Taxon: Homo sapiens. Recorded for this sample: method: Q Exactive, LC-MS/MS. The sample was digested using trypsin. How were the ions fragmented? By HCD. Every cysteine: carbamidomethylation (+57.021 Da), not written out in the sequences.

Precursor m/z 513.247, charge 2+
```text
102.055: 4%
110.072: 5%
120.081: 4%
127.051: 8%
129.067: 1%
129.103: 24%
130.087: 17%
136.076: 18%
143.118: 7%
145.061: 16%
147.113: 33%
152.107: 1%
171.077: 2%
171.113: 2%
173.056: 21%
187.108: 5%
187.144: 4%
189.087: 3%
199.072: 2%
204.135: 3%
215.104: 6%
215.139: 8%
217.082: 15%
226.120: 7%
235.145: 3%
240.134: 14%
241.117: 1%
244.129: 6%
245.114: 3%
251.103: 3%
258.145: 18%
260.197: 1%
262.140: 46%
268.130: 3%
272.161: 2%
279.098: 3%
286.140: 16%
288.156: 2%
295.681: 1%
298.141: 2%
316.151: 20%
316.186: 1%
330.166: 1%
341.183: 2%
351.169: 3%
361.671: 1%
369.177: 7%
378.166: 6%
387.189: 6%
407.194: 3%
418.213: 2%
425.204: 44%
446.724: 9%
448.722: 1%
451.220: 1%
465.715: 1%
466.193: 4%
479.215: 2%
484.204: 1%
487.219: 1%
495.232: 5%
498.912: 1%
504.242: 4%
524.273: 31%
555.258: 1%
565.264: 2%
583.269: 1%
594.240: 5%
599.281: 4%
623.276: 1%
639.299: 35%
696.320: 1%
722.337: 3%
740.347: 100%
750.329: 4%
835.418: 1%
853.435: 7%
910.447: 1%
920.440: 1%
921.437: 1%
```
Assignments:
* 129.103 = y1-H2O+
* 130.087 = y1-NH3+
* 136.076 = Y immonium
* 143.118 = int(GL-CO)
* 145.061 = a2+
* 147.113 = y1+
* 171.113 = int(GL)
* 173.056 = b2+
* 187.108 = int(DV-CO)
* 187.144 = int(LT-CO)
* 189.087 = int(TD-CO)
* 199.072 = int(TD-H2O)
* 215.104 = int(DV)
* 215.139 = int(LT)
* 217.082 = int(TD)
* 244.129 = y2-H2O+
* 245.114 = y2-NH3+
* 251.103 = int(YN[Deamidated]-CO)
* 258.145 = a3+
* 262.140 = y2+
* 268.130 = b3-H2O+
* 272.161 = int(GLT)
* 279.098 = int(YN[Deamidated])
* 286.140 = b3+
* 298.141 = int(TDV-H2O)
* 316.151 = int(TDV)
* 330.166 = int(LTD)
* 361.671 = y6-H2O++
* 369.177 = b4-H2O+
* 378.166 = int(DVY)
* 387.189 = b4+
* 407.194 = y3-H2O+
* 418.213 = y7-H2O++
* 425.204 = y3+
* 446.724 = y8-H2O++
* 479.215 = int(TDVY)
* 484.204 = b5-H2O+
* 504.242 = precursor-H2O++
* 524.273 = y4+
* 583.269 = b6-H2O+
* 639.299 = y5+
* 722.337 = y6-H2O+
* 740.347 = y6+
* 835.418 = y7-H2O+
* 853.435 = y7+
* 910.447 = y8+
Rank 1: DGLTDVYN[Deamidated]K
Estimated probability: 99%
Modifications: deamidation on N8; Formula: C44H68N10O18; Bonds covered: 8 of 8; Taxon: Homo sapiens; Residues the ladder does not order: none